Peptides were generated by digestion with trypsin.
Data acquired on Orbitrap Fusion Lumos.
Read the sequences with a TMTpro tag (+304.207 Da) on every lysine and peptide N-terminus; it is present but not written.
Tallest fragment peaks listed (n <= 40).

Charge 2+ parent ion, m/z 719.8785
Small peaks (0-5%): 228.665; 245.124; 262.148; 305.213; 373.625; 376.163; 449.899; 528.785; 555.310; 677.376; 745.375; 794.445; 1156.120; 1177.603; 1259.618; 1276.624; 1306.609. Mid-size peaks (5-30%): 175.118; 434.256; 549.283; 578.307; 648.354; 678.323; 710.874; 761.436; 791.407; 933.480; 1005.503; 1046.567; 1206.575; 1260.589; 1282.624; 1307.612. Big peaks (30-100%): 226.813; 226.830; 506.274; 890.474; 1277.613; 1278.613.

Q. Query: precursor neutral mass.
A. With 1.00728 as the proton mass, (m/z − 1.00728) × 2 = 1437.742 Da.

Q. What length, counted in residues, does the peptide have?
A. The peptide is 10 residues long.

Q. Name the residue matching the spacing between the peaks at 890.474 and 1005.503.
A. With a residue mass of 115.027, aspartate (D) matches the gap of 115.029.

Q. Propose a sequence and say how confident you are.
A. Q[Deamidated]DVLGDLMSR, very high

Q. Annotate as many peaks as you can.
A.
175.12,y1
245.12,y2-17
262.15,y2
305.21,whole tag
376.16,y3-17
434.26,b1
506.27,y4
549.28,b2
648.35,b3
678.32,y6
710.87,prec-18^2
761.44,b4
791.41,y7
890.47,y8
933.48,b6
1005.50,y9
1046.57,b7
1177.60,b8

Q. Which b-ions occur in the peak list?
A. b1, b2, b3, b4, b6, b7 and b8.